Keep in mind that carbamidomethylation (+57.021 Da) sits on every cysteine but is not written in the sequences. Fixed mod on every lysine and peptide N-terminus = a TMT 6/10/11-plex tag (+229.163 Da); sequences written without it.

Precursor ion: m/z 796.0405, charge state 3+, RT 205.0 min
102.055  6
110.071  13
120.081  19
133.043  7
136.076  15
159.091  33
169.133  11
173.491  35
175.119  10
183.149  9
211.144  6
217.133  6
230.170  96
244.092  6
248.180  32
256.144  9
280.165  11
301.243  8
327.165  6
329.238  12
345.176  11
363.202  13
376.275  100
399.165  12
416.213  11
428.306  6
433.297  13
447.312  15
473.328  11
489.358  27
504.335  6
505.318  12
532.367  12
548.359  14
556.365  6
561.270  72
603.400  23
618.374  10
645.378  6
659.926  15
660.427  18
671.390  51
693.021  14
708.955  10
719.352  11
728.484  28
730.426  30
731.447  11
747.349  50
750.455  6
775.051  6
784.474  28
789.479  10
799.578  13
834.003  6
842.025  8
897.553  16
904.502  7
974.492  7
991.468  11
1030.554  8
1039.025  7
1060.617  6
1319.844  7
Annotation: 376.275: y1; 489.358: y2; 603.400: y3; 789.479: y4; 904.502: y5; 561.270: b3; 747.349: b4; 991.468: b6; 719.352: a4; 399.165: internal DWP; 102.055: Imm-E; 120.081: Imm-F; 133.043: Imm-C(cam); 159.091: Imm-W; 230.170: cleaved tag
Potential peptides: {"ESDWPFCSDEDWNIK": "secure, 99%"}
Calculated mass: 2385.0989 Da | Bonds covered: 8 of 14 | Order not shown by the fragments: E1-D3, P5-F6, C7-E10

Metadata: Source species: Sus scrofa domesticus. The sample: strain: Large White; material: myocardial tissue. Digest: trypsin. Precursors were fragmented using HCD; instrument: Orbitrap Fusion.